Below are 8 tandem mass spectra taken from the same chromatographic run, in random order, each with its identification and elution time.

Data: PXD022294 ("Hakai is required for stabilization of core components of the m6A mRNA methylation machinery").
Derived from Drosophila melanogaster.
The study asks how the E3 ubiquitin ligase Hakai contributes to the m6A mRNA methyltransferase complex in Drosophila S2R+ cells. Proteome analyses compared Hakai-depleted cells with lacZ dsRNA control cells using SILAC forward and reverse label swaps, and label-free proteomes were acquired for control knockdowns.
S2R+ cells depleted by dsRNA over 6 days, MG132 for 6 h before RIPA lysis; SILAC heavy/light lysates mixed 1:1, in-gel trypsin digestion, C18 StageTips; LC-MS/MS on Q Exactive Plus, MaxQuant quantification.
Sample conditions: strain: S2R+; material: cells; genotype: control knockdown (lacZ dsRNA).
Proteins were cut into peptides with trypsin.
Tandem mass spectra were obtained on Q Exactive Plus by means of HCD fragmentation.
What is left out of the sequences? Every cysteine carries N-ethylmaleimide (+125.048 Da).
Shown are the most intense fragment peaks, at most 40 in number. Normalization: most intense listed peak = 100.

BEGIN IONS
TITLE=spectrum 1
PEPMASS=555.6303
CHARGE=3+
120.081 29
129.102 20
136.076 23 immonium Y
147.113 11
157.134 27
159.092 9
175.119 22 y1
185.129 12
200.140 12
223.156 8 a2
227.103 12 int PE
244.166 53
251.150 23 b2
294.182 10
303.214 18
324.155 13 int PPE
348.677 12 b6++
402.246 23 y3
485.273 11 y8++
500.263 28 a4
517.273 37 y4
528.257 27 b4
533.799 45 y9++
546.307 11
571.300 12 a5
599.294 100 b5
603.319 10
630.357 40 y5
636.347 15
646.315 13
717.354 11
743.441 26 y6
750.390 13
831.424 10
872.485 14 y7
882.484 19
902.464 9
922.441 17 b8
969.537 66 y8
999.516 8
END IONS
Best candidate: HLYNAPPELLDQVR
Probability correct: 99%
RT (min): 132.6

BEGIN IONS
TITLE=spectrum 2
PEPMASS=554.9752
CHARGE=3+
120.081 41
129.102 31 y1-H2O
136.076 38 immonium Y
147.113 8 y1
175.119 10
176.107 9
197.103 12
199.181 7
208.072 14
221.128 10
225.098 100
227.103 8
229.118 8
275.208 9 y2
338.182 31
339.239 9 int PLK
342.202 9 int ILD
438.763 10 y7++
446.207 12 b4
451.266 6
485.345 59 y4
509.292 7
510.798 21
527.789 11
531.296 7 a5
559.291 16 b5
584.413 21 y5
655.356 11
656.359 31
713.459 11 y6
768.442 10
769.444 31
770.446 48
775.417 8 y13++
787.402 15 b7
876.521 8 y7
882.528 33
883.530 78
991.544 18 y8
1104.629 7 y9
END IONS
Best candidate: LGQM[+15.9949]ILDYEVPLKK
Probability correct: 99%
RT (min): 137.8

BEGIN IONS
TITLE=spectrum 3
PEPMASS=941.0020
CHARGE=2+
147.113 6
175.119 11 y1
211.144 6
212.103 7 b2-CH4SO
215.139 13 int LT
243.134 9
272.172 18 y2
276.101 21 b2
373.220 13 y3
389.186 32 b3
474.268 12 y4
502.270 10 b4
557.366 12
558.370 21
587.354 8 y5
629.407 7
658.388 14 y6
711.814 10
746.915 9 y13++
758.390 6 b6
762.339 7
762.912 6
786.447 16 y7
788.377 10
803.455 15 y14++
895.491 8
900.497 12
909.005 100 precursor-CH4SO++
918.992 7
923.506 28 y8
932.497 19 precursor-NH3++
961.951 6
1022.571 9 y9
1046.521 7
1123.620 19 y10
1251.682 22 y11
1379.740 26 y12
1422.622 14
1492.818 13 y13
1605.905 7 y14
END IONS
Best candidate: M[+15.9949]QLLQQTVHQALTTPR
Probability correct: 99%
RT (min): 124.2

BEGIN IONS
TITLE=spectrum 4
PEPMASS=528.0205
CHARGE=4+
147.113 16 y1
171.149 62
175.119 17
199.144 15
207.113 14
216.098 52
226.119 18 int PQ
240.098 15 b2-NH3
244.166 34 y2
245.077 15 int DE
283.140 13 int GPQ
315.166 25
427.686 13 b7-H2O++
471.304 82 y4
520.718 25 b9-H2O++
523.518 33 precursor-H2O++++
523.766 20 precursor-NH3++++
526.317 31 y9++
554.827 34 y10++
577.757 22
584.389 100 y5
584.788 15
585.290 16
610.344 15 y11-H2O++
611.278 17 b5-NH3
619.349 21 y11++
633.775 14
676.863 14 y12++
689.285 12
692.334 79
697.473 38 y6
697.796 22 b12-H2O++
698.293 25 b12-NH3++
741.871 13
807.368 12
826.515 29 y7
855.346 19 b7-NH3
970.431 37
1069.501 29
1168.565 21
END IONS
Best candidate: QQKQDEDEGPQELLARPK
Probability correct: 99%
RT (min): 83.7

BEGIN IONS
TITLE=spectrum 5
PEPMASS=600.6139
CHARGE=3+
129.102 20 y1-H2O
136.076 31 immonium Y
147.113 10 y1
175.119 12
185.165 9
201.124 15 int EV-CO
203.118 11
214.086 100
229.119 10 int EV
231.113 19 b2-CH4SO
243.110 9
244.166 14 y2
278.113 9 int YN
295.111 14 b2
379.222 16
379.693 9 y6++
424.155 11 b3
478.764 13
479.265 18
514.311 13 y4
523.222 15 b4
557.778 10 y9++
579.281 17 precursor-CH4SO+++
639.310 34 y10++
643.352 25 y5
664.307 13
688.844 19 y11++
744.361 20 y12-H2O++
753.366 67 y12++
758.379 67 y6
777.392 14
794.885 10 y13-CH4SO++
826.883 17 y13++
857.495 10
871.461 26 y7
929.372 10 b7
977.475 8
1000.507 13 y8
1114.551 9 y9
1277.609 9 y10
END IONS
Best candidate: FM[+15.9949]EVYNELDENRPK
Probability correct: 99%
RT (min): 100.3

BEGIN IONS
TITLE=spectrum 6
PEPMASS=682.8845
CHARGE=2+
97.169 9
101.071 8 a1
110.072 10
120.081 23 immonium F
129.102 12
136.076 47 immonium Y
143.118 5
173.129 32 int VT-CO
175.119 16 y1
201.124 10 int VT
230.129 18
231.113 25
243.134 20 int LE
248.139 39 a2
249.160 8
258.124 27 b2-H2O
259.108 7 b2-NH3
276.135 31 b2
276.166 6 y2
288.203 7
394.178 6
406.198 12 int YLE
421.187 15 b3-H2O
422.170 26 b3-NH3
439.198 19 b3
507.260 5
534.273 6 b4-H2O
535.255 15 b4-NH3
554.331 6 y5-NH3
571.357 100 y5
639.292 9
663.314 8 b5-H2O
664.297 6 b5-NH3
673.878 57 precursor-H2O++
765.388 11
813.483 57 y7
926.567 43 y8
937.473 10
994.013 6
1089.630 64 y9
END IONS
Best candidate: QFYLEIPVVTR
Probability correct: 99%
RT (min): 191.7

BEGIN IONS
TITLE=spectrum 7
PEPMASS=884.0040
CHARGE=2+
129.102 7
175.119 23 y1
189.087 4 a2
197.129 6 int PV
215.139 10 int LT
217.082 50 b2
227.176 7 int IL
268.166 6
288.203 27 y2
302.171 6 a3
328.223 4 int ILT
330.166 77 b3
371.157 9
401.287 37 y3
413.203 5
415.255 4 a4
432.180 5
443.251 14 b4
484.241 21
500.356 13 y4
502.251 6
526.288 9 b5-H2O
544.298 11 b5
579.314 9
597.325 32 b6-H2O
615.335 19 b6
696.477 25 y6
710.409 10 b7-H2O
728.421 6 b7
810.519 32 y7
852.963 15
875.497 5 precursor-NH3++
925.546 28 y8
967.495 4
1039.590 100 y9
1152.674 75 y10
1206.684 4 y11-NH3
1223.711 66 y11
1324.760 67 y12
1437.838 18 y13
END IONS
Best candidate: SEILTAINDNPVVIIR
Probability correct: 99%
RT (min): 189.9

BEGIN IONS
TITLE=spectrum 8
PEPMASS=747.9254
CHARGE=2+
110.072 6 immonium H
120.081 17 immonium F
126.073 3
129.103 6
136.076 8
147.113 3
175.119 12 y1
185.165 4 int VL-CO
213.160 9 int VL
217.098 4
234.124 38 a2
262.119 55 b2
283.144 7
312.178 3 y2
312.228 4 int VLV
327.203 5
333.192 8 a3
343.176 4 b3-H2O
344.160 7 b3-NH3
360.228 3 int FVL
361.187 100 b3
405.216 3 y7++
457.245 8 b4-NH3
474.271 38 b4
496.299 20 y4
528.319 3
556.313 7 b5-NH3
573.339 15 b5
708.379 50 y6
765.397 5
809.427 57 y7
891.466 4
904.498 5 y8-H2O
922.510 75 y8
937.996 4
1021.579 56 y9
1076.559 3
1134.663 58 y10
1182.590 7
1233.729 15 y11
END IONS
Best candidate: NFVLVLTPDALHR
Probability correct: 99%
RT (min): 171.5